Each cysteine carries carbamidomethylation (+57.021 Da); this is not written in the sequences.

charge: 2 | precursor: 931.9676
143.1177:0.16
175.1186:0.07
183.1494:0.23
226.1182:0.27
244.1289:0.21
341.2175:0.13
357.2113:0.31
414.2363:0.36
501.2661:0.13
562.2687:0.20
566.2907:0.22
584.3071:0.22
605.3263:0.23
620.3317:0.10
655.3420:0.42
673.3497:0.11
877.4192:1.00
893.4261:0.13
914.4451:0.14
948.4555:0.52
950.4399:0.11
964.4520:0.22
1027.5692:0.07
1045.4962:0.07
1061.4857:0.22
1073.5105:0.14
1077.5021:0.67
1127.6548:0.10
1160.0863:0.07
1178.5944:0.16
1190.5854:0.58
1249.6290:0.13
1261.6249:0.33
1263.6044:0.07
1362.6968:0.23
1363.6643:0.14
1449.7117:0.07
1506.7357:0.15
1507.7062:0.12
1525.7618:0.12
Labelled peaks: 175.12 is y1+ | 226.12 is b2-H2O+ | 244.13 is b2+ | 357.21 is b3+ | 414.24 is b4+ | 501.27 is b5+ | 584.31 is b6-H2O+ | 655.34 is b7-H2O+ | 673.35 is b7+ | 877.42 is y8+ | 948.46 is y9+ | 1077.50 is y10+ | 1190.59 is y11+ | 1261.62 is y12+ | 1449.71 is y14+ | 1506.74 is y15+
Best match: (carb)-SLLGSTAIEAPSSTCVAR [99%]
Mods: carbamylation on the N-terminus; Chemical formula: C76H131N23O29S; Precursor mass error: +0.1 ppm

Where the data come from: Sample: Homo sapiens. Sample details: strain: NB4; material: cells; medium: RPMI-1640; method: label-free nanoLC-MS/MS, Q Exactive, Top10 HCD. The peptides result from digestion with trypsin. Precursors were fragmented using HCD.